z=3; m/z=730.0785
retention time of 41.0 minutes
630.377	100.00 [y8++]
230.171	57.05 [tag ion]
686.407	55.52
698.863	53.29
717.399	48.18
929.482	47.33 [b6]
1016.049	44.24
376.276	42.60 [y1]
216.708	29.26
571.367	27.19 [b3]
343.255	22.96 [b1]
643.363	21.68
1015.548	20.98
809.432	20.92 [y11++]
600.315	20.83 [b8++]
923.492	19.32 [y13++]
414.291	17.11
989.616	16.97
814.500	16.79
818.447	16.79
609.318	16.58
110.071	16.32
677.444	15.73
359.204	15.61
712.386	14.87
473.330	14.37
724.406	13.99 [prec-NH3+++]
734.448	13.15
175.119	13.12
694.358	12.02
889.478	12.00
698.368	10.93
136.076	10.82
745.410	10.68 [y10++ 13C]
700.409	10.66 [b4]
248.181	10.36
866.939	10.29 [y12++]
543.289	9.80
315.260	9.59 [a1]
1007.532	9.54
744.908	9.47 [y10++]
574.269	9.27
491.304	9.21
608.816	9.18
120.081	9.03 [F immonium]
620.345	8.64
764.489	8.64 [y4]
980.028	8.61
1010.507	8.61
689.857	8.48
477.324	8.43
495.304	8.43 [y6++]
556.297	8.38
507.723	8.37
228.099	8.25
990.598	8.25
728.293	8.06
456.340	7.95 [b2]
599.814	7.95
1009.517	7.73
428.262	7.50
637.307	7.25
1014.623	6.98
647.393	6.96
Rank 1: (tmt)-ILDENDNRPQFLQK(tmt) (confidence 99%)
Cleavages seen: 8 of 13
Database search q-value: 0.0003
Measured neutral mass: 2187.214 Da
Order not fixed by the main ion series: N5-D6, N7-R8, P9-Q10, F11-Q13

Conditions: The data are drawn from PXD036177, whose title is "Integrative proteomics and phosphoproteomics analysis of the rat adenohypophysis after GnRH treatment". Material from Rattus norvegicus was analysed. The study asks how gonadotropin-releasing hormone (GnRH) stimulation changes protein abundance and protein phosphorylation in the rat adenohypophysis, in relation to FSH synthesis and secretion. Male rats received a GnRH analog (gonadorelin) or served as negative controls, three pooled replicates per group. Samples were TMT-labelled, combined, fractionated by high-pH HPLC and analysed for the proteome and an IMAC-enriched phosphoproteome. Recorded for this sample: material: adenohypophysis; multiplexed conditions: negative control and GnRH (gonadorelin) treated. Proteins were subjected to digestion with trypsin. Acquisition: HCD on Q Exactive HF.